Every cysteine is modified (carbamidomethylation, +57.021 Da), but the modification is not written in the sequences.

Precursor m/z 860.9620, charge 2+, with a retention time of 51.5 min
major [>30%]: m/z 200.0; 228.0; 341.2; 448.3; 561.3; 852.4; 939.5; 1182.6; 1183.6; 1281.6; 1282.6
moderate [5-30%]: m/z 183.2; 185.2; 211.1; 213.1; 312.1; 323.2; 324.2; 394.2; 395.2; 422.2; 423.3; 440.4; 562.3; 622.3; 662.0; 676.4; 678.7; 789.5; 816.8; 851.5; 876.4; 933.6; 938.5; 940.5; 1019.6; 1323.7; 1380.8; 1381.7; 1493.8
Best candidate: QVLVVYDDLDLPFGK [near certain, 99%]
Modifications: none | Chemical formula: C81H125N17O24 | Calculated monoisotopic mass: 1719.9083 Da | Explained intensity: 71% | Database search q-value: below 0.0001 | Order taken from the database: Q1-V2, P12-K15
Ions assigned: 448.3 y4, 1281.6 y11, 1182.6 y10, 200.0 a2, 341.2 b3, 1282.6 y11 isotope, 228.0 b2, 1183.6 y10 isotope, 561.3 y5, 852.4 p-H2O^2+, 423.3 b4-NH3, 1019.6 y9, 1493.8 y13, 422.2 b4-H2O, 324.2 b3-NH3, 676.4 y6, 323.2 b3-H2O, 440.4 b4, 1381.7 y12 isotope, 562.3 y5 isotope, 1380.8 y12, 789.5 y7, 211.1 b2-NH3

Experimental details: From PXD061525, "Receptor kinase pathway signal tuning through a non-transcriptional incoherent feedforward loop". Organism of origin: Arabidopsis thaliana. Experimental condition: treatment: CLE45 peptide; material: roots; dose: 20 nM; time: 3 h treatment; extract: anti-GFP immunoprecipitate, gel lane 15-250 kDa. Cleaved with trypsin. Instrument for these spectra: Orbitrap Fusion. Fragment m/z values are accurate only to about 0.5.